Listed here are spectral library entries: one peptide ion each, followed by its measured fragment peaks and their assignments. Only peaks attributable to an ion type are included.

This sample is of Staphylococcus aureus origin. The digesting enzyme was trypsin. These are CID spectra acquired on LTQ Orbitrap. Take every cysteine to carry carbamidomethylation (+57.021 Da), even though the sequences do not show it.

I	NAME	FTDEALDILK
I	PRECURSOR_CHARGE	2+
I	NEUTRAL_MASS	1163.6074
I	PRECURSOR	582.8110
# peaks
(221.1286 10) a2
(231.1131 2) b2-H2O
(245.0770 2) internal-DE
(249.1236 14) b2
(260.1971 3) y2
(316.1143 1) internal-DEA
(346.1406 4) b3-H2O
(364.1508 4) b3
(373.2815 4) y3
(465.1985 2) a4
(475.1826 2) b4-H2O
(488.3083 17) y4
(493.1935 8) b4
(509.2773 2) y9++
(546.2199 3) b5-H2O
(564.2305 7) b5
(573.8061 41) prec-H2O++
(601.3923 21) y5
(659.3038 3) b6-H2O
(672.4294 26) y6
(677.3141 7) b6
(783.4601 1) y7-H2O
(792.3414 4) b7
(801.4717 15) y7
(887.4140 2) b8-H2O
(898.4884 2) y8-H2O
(905.4254 5) b8
(916.4977 100) y8
(999.5349 1) y9-H2O
(1000.5055 2) b9-H2O
(1017.5459 11) y9
$$$$
Confidence: 99%

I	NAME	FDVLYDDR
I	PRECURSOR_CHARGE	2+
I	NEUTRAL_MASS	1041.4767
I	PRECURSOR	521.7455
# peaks
(235.1080 6) a2
(263.1029 24) b2
(290.1463 10) y2
(328.1870 5) internal-DVL
(334.1761 3) a3
(362.1717 40) b3
(390.6983 4) y6++
(405.1729 20) y3
(447.2604 11) a4
(457.2454 4) b4-H2O
(475.2555 38) b4
(512.7408 13) prec-H2O++
(568.2364 100) y4
(610.3248 3) a5
(620.3062 1) b5-H2O
(638.3187 11) b5
(681.3201 72) y5
(753.3455 9) b6
(780.3887 56) y6
(895.4163 4) y7
$$$$
Confidence: 99%